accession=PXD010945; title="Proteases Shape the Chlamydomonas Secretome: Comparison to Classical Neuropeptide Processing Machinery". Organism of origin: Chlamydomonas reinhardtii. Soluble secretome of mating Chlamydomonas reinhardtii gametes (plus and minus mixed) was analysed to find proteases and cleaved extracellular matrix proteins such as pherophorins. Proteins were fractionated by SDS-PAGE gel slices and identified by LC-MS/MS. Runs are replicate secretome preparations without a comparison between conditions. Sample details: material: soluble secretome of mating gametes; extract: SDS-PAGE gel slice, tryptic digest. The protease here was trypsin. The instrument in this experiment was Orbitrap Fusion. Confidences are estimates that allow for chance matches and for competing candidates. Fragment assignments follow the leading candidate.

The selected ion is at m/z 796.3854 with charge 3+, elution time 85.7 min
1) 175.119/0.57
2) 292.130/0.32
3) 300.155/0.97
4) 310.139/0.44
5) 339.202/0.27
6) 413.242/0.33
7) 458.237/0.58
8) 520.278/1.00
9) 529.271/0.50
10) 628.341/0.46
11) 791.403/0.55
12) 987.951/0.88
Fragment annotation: y1+ = 175.119 | b3+ = 300.155 | internal VAPA = 339.202 | b4+ = 413.242 | y4+ = 458.237 | y5+ = 529.271 | y6+ = 628.341 | y7+ = 791.403 | y20++ = 987.951
Potential peptides:
1. DAILATAM(+15.99)AHDGGEGGLYVAPADR (0.90)
Calculated monoisotopic mass: 2386.1223 Da; Precursor error: +5.0 ppm; Explained intensity: 74%; Cleavages seen: 7 of 23; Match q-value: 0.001; Protein's organism: Chlamydomonas reinhardtii; Measured neutral mass: 2386.134 Da; Order taken from the database: D1-I3, A5-L17, P21-D23